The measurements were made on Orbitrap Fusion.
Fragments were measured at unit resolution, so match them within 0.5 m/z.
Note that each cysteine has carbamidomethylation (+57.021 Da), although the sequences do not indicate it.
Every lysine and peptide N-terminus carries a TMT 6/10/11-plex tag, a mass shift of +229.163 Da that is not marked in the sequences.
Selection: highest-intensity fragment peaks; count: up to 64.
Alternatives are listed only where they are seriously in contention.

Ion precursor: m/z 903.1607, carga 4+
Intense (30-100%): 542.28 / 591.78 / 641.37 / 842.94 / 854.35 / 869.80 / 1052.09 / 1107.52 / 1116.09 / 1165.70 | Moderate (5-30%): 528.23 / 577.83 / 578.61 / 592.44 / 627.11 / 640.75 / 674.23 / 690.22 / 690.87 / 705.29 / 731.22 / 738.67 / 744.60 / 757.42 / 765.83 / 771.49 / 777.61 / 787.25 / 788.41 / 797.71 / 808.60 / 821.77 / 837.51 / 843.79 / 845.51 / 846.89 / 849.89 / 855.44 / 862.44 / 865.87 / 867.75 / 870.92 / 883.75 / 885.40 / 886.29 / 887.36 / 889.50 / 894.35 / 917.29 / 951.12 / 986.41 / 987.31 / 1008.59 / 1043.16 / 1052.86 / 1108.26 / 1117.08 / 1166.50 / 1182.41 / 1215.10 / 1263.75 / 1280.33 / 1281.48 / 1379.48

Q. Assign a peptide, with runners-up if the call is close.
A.
1. DISEGGES[+79.9663]PVVQSDEEEVQVDTALATSHTDR | almost certain, 99%

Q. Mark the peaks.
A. 528.23 y4, 787.25 y7, 757.42 y14++, 821.77 y15++, 951.12 y17++, 1008.59 y18++, 1052.09 y19++, 1116.09 y20++, 744.60 y20+++, 1165.70 y21++, 777.61 y21+++, 1215.10 y22++, 1263.75 y23++, 842.94 y23+++, 674.23 b4, 731.22 b5, 788.41 b6, 917.29 b7, 1280.33 b10, 1379.48 b11, 1043.16 y19-H2O++, 986.41 b8-H3PO4, 889.50 a7, 987.31 b8-H3PO4 isotope, 1281.48 b10 isotope

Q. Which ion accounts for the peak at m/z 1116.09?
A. What appears at m/z 1116.09 is y20++, namely the last 20 residues (QSDEEEVQVDTALATSHTDR), charge 2+.

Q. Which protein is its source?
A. Dysbindin (DTNBP1, Q96EV8), residues 309 to 339.